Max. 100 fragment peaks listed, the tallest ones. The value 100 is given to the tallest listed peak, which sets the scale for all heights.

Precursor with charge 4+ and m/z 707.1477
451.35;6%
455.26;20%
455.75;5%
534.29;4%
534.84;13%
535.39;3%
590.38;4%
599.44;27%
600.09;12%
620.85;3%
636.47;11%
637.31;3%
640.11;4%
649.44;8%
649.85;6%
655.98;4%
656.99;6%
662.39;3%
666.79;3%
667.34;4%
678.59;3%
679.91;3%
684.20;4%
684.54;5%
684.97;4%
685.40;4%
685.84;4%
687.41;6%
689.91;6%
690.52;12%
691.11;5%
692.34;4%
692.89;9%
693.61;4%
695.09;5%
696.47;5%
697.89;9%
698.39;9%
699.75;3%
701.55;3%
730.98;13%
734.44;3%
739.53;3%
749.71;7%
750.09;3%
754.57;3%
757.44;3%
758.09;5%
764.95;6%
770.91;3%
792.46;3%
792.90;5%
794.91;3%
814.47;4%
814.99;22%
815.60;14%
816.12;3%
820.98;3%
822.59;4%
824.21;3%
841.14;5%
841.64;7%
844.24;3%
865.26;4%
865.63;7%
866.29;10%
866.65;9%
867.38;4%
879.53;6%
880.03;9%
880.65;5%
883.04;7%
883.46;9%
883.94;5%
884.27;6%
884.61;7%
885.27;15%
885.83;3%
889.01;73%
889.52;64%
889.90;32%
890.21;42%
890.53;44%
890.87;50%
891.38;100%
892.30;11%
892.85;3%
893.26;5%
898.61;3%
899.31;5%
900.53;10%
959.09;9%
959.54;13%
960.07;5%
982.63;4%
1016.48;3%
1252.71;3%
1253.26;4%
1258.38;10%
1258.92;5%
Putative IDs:
1. [+304.2071]-GK[+304.2071]DSATESEDEK[+304.2071]GGAK[+304.2071]	0.99
Theoretical neutral mass: 2824.5561 Da
Explained intensity: 12%
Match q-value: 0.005
Precursor neutral mass: 2824.562 Da
Residues the ladder does not order: G1-D3, S4-S8, E9-D10, E11-K12, G13-A15
Identified fragments:
- y(1), 451.35
- y(4), 636.47
- y(6)(2+), 599.44
- y(13)(2+), 959.09
- b(3)(2+), 455.26
- b(8)(2+), 692.89
- b(10)(2+), 814.99
- b(12)(3+), 730.98
- y(4)+i, 637.31

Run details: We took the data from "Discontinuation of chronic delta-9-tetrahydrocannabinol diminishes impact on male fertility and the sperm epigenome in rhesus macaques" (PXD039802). The sample was obtained from Macaca mulatta. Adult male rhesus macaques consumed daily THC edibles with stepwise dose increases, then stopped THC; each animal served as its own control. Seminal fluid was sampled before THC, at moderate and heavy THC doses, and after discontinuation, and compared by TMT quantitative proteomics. Sample details: run type: fraction series; material: seminal fluid; mixed conditions: pre-THC, moderate THC, heavy THC and post-discontinuation samples plus pooled reference. The protease here was trypsin. Acquired on Orbitrap Fusion. Fragments were measured at unit resolution, so match them within 0.5 m/z.